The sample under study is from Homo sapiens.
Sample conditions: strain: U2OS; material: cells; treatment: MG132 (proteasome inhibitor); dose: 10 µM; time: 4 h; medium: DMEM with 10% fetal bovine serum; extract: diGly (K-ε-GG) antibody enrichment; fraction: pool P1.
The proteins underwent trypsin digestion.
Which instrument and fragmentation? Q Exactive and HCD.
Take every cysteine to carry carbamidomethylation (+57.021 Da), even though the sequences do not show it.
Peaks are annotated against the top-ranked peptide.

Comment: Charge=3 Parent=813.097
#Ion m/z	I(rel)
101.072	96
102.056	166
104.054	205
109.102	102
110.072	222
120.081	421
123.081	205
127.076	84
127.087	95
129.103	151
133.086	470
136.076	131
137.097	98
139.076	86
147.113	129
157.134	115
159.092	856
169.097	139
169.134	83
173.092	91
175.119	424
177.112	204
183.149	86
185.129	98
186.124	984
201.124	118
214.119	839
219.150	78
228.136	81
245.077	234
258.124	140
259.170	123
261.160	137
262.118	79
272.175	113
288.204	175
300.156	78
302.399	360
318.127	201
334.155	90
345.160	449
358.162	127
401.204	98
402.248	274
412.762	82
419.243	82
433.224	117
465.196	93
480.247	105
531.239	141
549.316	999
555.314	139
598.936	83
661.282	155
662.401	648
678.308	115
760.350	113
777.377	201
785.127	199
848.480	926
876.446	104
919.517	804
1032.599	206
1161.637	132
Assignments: 102.056 E immonium | 104.054 M immonium | 120.081 F immonium | 157.134 int(AL-CO) | 159.092 W immonium | 173.092 int(TA) | 175.119 y1 | 185.129 int(AL) | 186.124 a2 | 201.124 int(VT) | 214.119 b2 | 228.136 int(NL) | 245.077 int(DE) | 258.124 int(AW) | 261.160 int(LF) | 262.118 int(FN) | 288.204 y2 | 300.156 int(ALD) | 318.127 int(MW) | 334.155 int(WF) | 345.160 b3 | 358.162 int(LDE) | 401.204 int(TALD) | 402.248 y3 | 433.224 int(WFV) | 465.196 int(MWF) | 531.239 b4 | 549.316 y4 | 661.282 b5-NH3 | 662.401 y5 | 678.308 b5 | 760.350 b6-NH3 | 777.377 b6 | 848.480 y6 | 876.446 b7 | 919.517 y7 | 1032.599 y8 | 1161.637 y9
Call: NVMWFVVTALDEIAWLFNLR
Probability correct: 99%
Mods: none | Chemical formula: C117H173N27O28S | Intensity explained: 75% | Bond coverage: 15 of 19 | Organism: Homo sapiens